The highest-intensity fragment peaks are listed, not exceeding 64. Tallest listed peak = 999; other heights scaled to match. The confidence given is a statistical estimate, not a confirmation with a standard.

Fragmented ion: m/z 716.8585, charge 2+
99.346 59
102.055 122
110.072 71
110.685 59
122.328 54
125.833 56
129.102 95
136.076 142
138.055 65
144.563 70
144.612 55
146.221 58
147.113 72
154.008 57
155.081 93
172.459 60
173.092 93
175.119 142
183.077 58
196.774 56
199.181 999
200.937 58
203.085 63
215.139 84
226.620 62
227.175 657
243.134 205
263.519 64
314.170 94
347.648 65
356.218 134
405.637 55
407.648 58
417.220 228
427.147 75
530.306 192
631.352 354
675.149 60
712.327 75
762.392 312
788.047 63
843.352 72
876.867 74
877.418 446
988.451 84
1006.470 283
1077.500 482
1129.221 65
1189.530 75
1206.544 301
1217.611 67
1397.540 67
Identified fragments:
imm E: 102.055
y1: 175.119
a2: 199.181
int(TL): 215.139
b2: 227.175
int(LE): 243.134
int(LEA): 314.170
b3: 356.218
y3: 417.220
y4: 530.306
y5: 631.352
y6: 762.392
y7: 877.418
y8-H2O: 988.451
y8: 1006.470
y9: 1077.500
y10: 1206.544
ID: LLEAEDMTLNQR
Estimated confidence: very high
Formula: C59H101N17O22S; Matched intensity: 68%; From protein: Extended synaptotagmin-2 (LOC127353164, A0A8C4ILL3); Location: 619-630

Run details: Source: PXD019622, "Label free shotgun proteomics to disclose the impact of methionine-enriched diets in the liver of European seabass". The sample originates from Dicentrarchus labrax. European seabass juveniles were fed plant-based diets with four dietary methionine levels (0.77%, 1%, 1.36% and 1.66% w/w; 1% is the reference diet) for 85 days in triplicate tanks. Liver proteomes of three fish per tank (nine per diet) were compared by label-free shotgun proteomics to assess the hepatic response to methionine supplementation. Conditions of this sample: material: liver; time: 85 days of feeding. The proteins underwent trypsin digestion. Recorded on Q Exactive.